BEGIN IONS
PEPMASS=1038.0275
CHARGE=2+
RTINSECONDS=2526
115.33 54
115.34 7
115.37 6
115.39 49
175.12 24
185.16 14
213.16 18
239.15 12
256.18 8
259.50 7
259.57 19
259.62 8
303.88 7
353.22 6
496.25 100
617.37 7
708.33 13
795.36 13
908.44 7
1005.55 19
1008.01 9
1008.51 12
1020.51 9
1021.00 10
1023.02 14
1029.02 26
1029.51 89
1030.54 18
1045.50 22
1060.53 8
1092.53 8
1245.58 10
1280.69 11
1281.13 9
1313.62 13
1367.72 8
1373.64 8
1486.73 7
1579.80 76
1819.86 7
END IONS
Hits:
* VRFWLQAEHLSPDASYR | 0.99
Formula: C95H139N27O26 | Monoisotopic mass: 2074.0385 Da | Mass error: +1.0 ppm | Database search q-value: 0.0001 | Source protein: Myomesin-2 (MYOM2, P54296) | Organism: Homo sapiens
Identified fragments: y1 = 175.12 | b2-NH3 = 239.15 | b2 = 256.18 | y4 = 496.25 | y6 = 708.33 | y7 = 795.36 | y8 = 908.44 | precursor-H2O²⁺ = 1029.02 | precursor-NH3²⁺ = 1029.51 | b8 = 1030.54 | y9 = 1045.50 | y11 = 1245.58 | b10 = 1280.69 | b11 = 1367.72 | y12 = 1373.64 | y13 = 1486.73 | b13 = 1579.80 | y15 = 1819.86

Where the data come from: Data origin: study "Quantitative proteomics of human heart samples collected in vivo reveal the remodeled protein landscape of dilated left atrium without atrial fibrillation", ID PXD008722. Species of origin: Homo sapiens. Recorded for this sample: material: right atrium biopsy; clinical group: mitral valve regurgitation; fraction: 5. The enzyme used for digestion was trypsin. The peptide ions were fragmented by HCD; the mass spectrometer was Q Exactive.